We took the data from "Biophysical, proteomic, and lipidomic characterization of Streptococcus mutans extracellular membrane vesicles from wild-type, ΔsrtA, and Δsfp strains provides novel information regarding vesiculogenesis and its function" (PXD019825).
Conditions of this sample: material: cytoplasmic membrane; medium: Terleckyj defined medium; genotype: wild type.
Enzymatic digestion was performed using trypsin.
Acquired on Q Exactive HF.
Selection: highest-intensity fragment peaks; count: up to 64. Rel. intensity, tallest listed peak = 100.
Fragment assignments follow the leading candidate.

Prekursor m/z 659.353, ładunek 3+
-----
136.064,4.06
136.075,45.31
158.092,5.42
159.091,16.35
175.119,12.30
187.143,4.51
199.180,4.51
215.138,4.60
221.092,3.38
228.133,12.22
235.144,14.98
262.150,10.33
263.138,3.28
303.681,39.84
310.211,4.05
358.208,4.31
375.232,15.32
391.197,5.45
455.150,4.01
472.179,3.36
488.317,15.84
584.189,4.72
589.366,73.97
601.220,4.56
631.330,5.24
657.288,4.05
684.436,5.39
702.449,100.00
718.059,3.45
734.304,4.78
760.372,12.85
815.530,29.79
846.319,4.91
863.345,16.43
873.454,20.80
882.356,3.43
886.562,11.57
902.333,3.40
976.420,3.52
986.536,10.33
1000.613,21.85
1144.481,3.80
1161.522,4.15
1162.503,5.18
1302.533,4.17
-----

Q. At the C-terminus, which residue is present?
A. It is arginine (R).

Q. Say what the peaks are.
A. y1 175.119, y2 262.150, y3 375.232, y4 488.317, y5 589.366, y6 702.449, y7 815.530, y8 886.562, y9 1000.613, b2 263.138, b3 391.197, b6 734.304, b7 863.345, b8 976.420, b10 1161.522, y1-17 158.092, y3-17 358.208, y6-18 684.436, b7-17 846.319, b10-17 1144.481, a2 235.144, int(LT-28) 187.143, int(LT) 215.138, int(VQ) 228.133, int(QNND) 472.179, imm(Y) 136.075

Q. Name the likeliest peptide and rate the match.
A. YVQNNDEINAILTILSR, 99%
Probable co-eluting peptide: YGEDDDRVDSIAEWLLEAFHTR (4+, m/z 660.06): b2 221.092, y5 631.330, y6 760.372, y7 873.454, y8 986.536